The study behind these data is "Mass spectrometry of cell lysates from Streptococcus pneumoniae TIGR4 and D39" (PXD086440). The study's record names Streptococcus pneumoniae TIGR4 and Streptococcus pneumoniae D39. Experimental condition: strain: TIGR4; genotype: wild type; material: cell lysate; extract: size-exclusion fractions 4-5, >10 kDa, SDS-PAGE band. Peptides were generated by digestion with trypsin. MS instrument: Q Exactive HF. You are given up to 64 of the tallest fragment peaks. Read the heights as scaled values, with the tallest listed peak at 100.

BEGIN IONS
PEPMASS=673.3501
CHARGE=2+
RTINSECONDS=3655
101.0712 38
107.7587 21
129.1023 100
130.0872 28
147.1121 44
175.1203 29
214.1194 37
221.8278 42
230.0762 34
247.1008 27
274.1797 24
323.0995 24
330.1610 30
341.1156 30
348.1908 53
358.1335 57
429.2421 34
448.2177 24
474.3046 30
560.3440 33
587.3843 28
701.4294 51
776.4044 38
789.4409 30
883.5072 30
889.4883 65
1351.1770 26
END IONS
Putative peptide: DNQVITDIVSNK, almost certain, 99%
PTMs: none
Explained intensity: 55%
Backbone bonds with an ion: 7 of 11
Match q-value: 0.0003
Species: Streptococcus pneumoniae
Order not shown by the fragments: D1-N2, T6-D7, I8-V9, S10-N11
Peak annotations:
129.1023 → y1-H2O
889.4883 → y8
358.1335 → b3
348.1908 → y3
147.1121 → y1
776.4044 → y7
101.0712 → Imm-Q
429.2421 → y4-H2O
230.0762 → b2
560.3440 → y5
341.1156 → b3-NH3
130.0872 → y1-NH3